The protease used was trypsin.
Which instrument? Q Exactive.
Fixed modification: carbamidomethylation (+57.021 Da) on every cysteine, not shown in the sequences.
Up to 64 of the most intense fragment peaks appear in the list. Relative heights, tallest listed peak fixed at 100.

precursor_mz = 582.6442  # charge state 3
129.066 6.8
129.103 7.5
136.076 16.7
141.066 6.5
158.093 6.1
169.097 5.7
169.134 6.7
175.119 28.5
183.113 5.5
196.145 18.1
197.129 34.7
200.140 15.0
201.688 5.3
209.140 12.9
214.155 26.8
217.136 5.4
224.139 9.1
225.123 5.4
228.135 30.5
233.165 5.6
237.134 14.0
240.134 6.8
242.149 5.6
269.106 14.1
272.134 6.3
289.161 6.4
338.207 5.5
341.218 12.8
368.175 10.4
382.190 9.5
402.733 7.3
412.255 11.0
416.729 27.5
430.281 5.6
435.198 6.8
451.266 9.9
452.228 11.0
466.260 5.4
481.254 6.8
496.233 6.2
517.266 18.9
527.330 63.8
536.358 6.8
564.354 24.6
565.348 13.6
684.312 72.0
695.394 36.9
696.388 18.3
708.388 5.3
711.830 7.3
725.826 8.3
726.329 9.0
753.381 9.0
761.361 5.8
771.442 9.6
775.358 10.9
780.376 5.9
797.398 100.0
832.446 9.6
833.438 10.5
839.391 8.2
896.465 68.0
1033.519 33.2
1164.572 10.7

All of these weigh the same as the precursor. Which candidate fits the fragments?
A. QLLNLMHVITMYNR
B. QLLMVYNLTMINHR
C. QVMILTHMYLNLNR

Answer: A

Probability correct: 0.99
Peak labels: y6 at 797.398; y5 at 684.312; y7 at 896.465; b6-H2O at 695.394; y8 at 1033.519; int(LN) at 228.135; y1 at 175.119; b7-H2O 2+ at 416.729; a2 at 214.155; b5-H2O at 564.354; y8 2+ at 517.266; immonium Y at 136.076; int(LN-CO) at 200.140; int(MH) at 269.106; int(HV) at 237.134; int(HV-CO) at 209.140; int(LLN) at 341.218; y3 at 452.228; y9 at 1164.572; b7-NH3 at 833.438; int(MHV) at 368.175; b4-H2O at 451.266; b7-H2O at 832.446; int(LMH) at 382.190; b2-H2O at 224.139; y3-NH3 at 435.198; y2 at 289.161; y2-NH3 at 272.134; int(NLMH) at 496.233; y1-NH3 at 158.093; y6-NH3 at 780.376; b2 at 242.149; b3-NH3 at 338.207; b2-NH3 at 225.123; b8-H2O 2+ at 466.260